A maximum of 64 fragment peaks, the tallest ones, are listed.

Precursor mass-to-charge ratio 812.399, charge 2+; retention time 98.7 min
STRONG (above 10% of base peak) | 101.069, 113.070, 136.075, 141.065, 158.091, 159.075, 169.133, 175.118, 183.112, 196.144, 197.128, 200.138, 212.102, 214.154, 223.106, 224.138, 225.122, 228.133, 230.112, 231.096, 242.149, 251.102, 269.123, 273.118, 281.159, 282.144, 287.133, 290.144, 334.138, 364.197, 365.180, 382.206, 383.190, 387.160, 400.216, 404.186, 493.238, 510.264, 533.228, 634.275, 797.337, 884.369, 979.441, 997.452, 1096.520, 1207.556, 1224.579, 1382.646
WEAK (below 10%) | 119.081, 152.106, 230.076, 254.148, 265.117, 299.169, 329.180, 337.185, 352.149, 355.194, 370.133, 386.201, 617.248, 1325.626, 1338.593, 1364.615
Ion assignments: 101.069 [a1]; 136.075 [imm(Y)]; 141.065 [int(GT-H2O)]; 158.091 [y1-NH3]; 159.075 [int(GT)]; 175.118 [y1]; 200.138 [int(QV-CO)]; 212.102 [int(TQ-H2O)]; 214.154 [a2]; 223.106 [int(SY-CO)]; 224.138 [b2-H2O]; 225.122 [b2-NH3]; 228.133 [int(QV)]; 230.076 [int(ND)]; 230.112 [int(TQ)]; 231.096 [int(TE)]; 242.149 [b2]; 251.102 [int(SY)]; 265.117 [int(YT)]; 269.123 [int(GTQ-H2O)]; 273.118 [y2-NH3]; 281.159 [b3-H2O]; 282.144 [b3-NH3]; 287.133 [int(GTQ)]; 290.144 [y2]; 299.169 [b3]; 329.180 [int(TQV)]; 334.138 [int(SYT-H2O)]; 352.149 [int(SYT)]; 382.206 [b4-H2O]; 383.190 [b4-NH3]; 386.201 [int(GTQV)]; 387.160 [y3-NH3]; 400.216 [b4]; 404.186 [y3]; 510.264 [b5-H2O]; 533.228 [y4]; 617.248 [y5-NH3]; 634.275 [y5]; 797.337 [y6]; 884.369 [y7]; 979.441 [y8-H2O]; 997.452 [y8]; 1096.520 [y9]; 1207.556 [y10-NH3]; 1224.579 [y10]; 1325.626 [y11]; 1382.646 [y12]
Sequences that fit:
1. QLGTQVLSYTENDR | 0.99
Elemental formula: C68H110N20O26
Calculated mass: 1622.7900 Da
Backbone bonds with an ion: 12 of 13
Species: Mytilus galloprovincialis
Neutral mass: 1622.783 Da
Order not shown by the fragments: Q1-L2

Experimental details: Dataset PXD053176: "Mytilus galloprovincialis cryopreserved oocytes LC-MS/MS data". The sample is from Mytilus galloprovincialis. Recorded for this sample: material: oocytes; multiplexed conditions: seawater control, DMSO 1.5 M, ethylene glycol 1.5 M, each cryoprotectant with flash freezing or monitored slow freezing; fraction: 1. The digesting enzyme was trypsin. Spectra were acquired on LTQ Orbitrap Elite.